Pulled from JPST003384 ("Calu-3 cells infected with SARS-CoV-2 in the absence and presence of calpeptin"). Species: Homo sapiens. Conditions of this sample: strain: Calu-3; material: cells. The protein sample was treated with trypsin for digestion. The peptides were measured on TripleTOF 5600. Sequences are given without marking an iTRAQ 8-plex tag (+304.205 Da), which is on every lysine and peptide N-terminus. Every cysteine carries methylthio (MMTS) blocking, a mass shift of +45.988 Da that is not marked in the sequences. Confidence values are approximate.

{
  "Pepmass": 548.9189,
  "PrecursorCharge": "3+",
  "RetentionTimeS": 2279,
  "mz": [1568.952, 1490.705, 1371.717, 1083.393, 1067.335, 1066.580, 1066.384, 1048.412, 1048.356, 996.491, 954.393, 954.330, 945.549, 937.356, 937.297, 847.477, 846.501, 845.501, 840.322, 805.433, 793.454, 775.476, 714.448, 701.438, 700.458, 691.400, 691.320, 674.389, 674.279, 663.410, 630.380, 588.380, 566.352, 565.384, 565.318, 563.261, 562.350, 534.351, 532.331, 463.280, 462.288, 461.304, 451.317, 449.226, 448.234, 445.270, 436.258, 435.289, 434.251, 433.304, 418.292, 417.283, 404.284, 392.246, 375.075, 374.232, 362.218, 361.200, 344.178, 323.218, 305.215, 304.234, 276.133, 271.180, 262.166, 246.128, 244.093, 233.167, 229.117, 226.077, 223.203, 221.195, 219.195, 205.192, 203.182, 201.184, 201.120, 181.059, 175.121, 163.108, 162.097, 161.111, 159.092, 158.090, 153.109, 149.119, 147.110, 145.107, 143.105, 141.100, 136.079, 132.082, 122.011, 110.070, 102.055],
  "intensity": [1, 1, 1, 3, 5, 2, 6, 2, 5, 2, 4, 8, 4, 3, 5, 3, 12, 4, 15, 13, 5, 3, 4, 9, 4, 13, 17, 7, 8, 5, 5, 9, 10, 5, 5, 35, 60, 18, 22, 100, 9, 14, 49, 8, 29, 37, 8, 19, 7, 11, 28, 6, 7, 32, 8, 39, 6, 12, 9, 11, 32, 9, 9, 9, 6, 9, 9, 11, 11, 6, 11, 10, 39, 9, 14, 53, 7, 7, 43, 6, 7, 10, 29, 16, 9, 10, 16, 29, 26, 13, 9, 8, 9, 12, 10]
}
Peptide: SAVENCQDSWR (prob. 99%)
Molecular formula: C60[13C]7H105N20[15N]O23S2
Calculated mass: 1643.7339 Da
Mass error: +0.6 ppm
Share of listed intensity explained: 42%
Species: Homo sapiens
Stretches of unproven order: none
Interpreted peaks: 175.121 -> y1; 361.200 -> y2; 448.234 -> y3; 563.261 -> y4; 691.320 -> y5; 840.322 -> y6; 1083.393 -> y8; 392.246 -> b1; 463.280 -> b2; 562.350 -> b3; 691.400 -> b4; 805.433 -> b5; 158.090 -> y1-NH3; 344.178 -> y2-NH3; 674.279 -> y5-NH3; 1066.384 -> y8-NH3; 445.270 -> b2-H2O; 435.289 -> a2; 534.351 -> a3; 102.055 -> imm E; 159.092 -> imm W; 305.215 -> cleaved tag